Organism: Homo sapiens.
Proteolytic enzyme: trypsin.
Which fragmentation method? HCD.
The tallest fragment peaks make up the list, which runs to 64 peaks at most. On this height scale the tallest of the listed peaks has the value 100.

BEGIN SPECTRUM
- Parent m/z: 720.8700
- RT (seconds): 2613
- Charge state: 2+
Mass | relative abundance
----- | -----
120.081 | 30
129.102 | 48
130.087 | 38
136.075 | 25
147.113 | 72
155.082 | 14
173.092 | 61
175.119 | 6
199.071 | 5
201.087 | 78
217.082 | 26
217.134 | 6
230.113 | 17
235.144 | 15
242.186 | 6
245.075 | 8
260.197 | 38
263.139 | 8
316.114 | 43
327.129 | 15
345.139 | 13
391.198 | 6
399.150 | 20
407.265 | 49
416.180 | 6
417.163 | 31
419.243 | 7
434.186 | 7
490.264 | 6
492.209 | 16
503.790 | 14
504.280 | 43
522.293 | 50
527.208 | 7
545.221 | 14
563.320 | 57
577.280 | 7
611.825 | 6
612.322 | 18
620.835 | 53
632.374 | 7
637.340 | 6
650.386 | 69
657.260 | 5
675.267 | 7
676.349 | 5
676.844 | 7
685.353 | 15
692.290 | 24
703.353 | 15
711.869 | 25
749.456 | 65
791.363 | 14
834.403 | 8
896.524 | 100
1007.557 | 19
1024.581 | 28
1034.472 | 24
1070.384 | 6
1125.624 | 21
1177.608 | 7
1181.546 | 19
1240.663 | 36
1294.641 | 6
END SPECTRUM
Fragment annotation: 147.11: y1 +K, 260.20: y2 +L, 407.27: y3 +F, 522.29: y4 +D, 650.39: y5 +K, 749.46: y6 +V, 896.52: y7 +F, 1024.58: y8 +Q, 1125.62: y9 +T, 563.32: y9²⁺, 1240.66: y10 +N[Deamidated], 620.84: y10²⁺, 685.35: y11²⁺ +E, 201.09: b2 +AE, 316.11: b3 +N[Deamidated], 417.16: b4 +T, 545.22: b5 +Q, 692.29: b6 +F, 791.36: b7 +V, 1034.47: b9 +KD, 1181.55: b10 +F, 1294.64: b11 +L, 129.10: y1-H2O, 130.09: y1-NH3, 242.19: y2-H2O, 504.28: y4-H2O, 632.37: y5-H2O, 1007.56: y8-NH3, 503.79: y8-H2O²⁺, 611.83: y10-H2O²⁺, 612.32: y10-NH3²⁺, 676.35: y11-H2O²⁺, 676.84: y11-NH3²⁺, 399.15: b4-H2O, 527.21: b5-H2O, 675.27: b6-NH3, 173.09: a2, 711.87: parent-H2O²⁺, 199.07: int. N[Deamidated]T-H2O, 217.08: int. N[Deamidated]T, 230.11: int. TQ, 245.08: int. EN[Deamidated], 327.13: int. N[Deamidated]TQ-H2O, 345.14: int. N[Deamidated]TQ, 391.20: int. KDF, 490.26: int. FVKD, 492.21: int. N[Deamidated]TQF, 120.08: imm(F)
Proposed peptides: {"AEN[Deamidated]TQFVKDFLK": "99%"}
Modified residues: deamidation on N3 | Share of listed intensity explained: 90% | Protein match: Heme oxygenase 2 (HMOX2, P30519) | Protein positions: 48-59 | Protein's organism: Homo sapiens | Order not shown by the fragments: none